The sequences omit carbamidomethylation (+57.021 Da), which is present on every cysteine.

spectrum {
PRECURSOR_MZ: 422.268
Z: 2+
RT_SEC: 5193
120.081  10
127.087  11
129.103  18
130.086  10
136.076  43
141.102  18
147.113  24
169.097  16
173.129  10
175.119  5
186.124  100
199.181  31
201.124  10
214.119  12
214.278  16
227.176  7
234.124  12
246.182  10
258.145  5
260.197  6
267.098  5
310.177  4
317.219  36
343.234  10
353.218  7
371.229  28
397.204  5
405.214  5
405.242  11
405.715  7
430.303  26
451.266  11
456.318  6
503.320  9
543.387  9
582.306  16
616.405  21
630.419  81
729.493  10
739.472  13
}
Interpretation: NVSIIGIK [99%]
Molecular formula: C38H70N10O11; Intensity explained: 61%; Bonds covered: 7 of 7; Protein: Acriflavin resistance protein (NAMH_1438, B9L642); Neutral mass: 842.521 Da
Labelled peaks:
147.113: y1
260.197: y2
317.219: y3
430.303: y4
543.387: y5
630.419: y6
729.493: y7
214.119: b2
129.103: y1-H2O
130.086: y1-NH3
397.204: b4-NH3
186.124: a2
173.129: int SI-CO
199.181: int II-CO
201.124: int SI
227.176: int II
371.229: int SIIG

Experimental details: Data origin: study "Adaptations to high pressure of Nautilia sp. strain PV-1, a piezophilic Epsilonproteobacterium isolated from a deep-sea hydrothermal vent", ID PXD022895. The sample analysed here came from Nautilia sp. PV-1. Sample conditions: strain: PV-1; material: cells; genome: NZ_CP026530. The peptides result from digestion with trypsin. Instrument: Q Exactive HF.